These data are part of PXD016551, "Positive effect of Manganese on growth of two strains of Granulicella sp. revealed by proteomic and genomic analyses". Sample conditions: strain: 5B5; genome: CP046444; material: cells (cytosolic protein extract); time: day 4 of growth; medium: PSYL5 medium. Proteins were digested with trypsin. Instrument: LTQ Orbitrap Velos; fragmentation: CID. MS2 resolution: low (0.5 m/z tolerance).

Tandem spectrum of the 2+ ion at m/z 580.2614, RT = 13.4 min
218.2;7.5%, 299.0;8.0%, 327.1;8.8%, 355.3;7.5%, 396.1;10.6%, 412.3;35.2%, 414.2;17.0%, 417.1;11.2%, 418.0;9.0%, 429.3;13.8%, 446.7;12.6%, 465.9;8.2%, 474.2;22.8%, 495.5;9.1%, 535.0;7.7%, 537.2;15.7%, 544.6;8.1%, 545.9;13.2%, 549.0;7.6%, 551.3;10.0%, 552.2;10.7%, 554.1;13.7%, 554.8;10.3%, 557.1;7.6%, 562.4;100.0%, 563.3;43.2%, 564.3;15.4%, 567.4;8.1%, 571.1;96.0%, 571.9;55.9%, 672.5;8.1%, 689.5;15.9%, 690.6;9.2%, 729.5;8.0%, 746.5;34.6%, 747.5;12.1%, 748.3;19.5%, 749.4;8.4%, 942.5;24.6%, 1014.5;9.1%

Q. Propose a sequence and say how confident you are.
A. (pyro)-QTGGSGNYGHAK
Est. probability: 99%

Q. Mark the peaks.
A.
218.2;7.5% [y2], 299.0;8.0% [unknown], 327.1;8.8% [b4], 355.3;7.5% [y3], 396.1;10.6% [b5-H2O], 412.3;35.2% [y4], 414.2;17.0% [b5], 417.1;11.2% [unknown], 418.0;9.0% [unknown], 429.3;13.8% [unknown], 446.7;12.6% [unknown], 465.9;8.2% [unknown], 474.2;22.8% [y10²⁺], 495.5;9.1% [unknown], 535.0;7.7% [unknown], 537.2;15.7% [unknown], 544.6;8.1% [unknown], 545.9;13.2% [unknown], 549.0;7.6% [unknown], 551.3;10.0% [unknown], 552.2;10.7% [unknown], 554.1;13.7% [unknown], 554.8;10.3% [unknown], 557.1;7.6% [unknown], 562.4;100.0% [unknown], 563.3;43.2% [unknown], 564.3;15.4% [unknown], 567.4;8.1% [b7-H2O], 571.1;96.0% [precursor-H2O²⁺], 571.9;55.9% [unknown], 672.5;8.1% [unknown], 689.5;15.9% [y6], 690.6;9.2% [y6 13C], 729.5;8.0% [y7-NH3], 746.5;34.6% [y7], 747.5;12.1% [y7 13C], 748.3;19.5% [b8], 749.4;8.4% [b8 13C], 942.5;24.6% [b10], 1014.5;9.1% [unknown]